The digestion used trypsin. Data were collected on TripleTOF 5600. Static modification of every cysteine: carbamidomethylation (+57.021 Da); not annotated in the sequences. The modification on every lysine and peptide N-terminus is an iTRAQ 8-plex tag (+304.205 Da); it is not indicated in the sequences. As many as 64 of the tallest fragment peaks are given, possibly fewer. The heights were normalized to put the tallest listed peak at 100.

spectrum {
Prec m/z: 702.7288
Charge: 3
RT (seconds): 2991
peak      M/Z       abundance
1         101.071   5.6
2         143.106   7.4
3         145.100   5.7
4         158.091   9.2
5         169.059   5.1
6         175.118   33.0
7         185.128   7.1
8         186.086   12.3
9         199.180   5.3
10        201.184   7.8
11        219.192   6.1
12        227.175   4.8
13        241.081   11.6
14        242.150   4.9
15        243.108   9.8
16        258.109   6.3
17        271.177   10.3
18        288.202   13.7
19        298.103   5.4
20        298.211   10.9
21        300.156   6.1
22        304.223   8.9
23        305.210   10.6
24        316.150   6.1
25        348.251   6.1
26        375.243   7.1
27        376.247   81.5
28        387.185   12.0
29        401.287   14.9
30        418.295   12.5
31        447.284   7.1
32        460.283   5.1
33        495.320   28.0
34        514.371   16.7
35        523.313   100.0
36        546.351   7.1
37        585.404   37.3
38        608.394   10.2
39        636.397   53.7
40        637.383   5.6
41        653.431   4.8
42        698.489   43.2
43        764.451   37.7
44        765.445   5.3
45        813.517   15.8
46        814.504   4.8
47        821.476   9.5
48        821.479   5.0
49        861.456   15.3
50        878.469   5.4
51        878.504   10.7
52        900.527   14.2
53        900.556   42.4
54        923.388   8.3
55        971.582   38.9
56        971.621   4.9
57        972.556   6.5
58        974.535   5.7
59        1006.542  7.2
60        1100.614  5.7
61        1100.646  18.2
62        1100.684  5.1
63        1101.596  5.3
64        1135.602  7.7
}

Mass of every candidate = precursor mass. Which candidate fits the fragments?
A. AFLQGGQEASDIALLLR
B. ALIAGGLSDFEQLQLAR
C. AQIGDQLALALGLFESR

A
Per candidate, the matched b and y ions number 17 for A, 2 for B and 2 for C.

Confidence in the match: 0.99
Fragment assignments: y(1) (175.118), y(2) (288.202), y(3) (401.287), y(4) (514.371), y(5) (585.404), y(6) (698.489), y(7) (813.517), y(8) (900.556), y(9) (971.582), y(10) (1100.646), b(1) (376.247), b(2) (523.313), b(3) (636.397), b(4) (764.451), b(5) (821.479), b(6) (878.504), b(8) (1135.602), y(1)-NH3 (158.091), y(2)-NH3 (271.177), a(1) (348.251), a(2) (495.320), int(IA) (185.128), int(QG) (186.086), int(LL-CO) (199.180), int(LL) (227.175), int(LQ) (242.150), int(QGG) (243.108), int(QE) (258.109), int(IAL) (298.211), int(DIA) (300.156), int(SDI) (316.150), int(ASDI) (387.185), immonium Q (101.071), tag ion (305.210)